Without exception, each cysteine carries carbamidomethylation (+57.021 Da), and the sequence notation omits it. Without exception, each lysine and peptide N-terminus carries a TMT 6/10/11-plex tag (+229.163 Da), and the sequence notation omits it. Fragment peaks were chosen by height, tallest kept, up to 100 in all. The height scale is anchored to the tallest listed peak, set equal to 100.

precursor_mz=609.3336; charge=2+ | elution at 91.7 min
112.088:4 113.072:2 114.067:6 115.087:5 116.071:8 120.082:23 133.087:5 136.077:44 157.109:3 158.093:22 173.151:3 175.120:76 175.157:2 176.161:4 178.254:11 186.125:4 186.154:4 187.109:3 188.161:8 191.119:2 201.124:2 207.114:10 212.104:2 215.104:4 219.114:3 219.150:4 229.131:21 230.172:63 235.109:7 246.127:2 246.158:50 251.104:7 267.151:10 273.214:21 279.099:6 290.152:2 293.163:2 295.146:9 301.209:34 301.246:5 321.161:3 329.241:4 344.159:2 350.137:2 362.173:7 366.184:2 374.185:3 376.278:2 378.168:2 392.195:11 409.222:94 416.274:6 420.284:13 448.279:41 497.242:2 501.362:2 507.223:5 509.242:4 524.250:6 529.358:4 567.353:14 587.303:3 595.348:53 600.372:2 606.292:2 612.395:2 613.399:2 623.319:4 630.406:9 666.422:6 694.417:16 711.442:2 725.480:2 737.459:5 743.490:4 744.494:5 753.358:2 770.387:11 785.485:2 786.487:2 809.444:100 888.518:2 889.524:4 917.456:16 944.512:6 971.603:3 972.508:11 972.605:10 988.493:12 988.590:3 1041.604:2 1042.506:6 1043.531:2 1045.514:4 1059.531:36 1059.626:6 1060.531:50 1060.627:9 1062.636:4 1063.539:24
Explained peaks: 112.088: Imm-R-17, 120.082: Imm-F, 136.077: Imm-Y, 157.109: y1-18, 158.093: y1-17, 175.120: y1, 187.109: int VD-28, 207.114: int YA-28, 215.104: int VD, 229.131: y2-17, 230.172: tag ion, 235.109: int YA, 246.158: y2, 251.104: int DY-28, 267.151: int FF-28, 273.214: a1, 279.099: int DY, 295.146: int FF, 301.209: b1, 350.137: int DYA, 362.173: int FVD, 378.168: int VDY, 392.195: y3-17, 409.222: y3, 420.284: a2, 448.279: b2, 507.223: y4-17, 509.242: int FFVD, 524.250: y4, 567.353: a3, 595.348: b3, 606.292: y5-17, 623.319: y5, 666.422: a4, 694.417: b4, 753.358: y6-17, 770.387: y6, 809.444: b5, 917.456: y7, 944.512: a6, 972.508: b6
Ranked matches:
- AFFVDYAR - confident
Modified residues: only the fixed ones
Chemical formula: C56[13C]4H85N12[15N]O14
Precursor error: +6.8 ppm
Share of listed intensity explained: 72%
Bond coverage: 7 of 7
Order not fixed by the main ion series: none

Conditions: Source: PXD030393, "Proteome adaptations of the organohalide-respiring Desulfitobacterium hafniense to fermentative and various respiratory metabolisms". The sample was prepared from Desulfitobacterium hafniense DCB-2. The sample: strain: DCB-2; material: cells; extract: OFF-Gel peptide fraction; fraction: 07. Peptides were generated by digestion with trypsin. The measurements used Orbitrap Fusion Lumos as the mass spectrometer and HCD for fragmentation.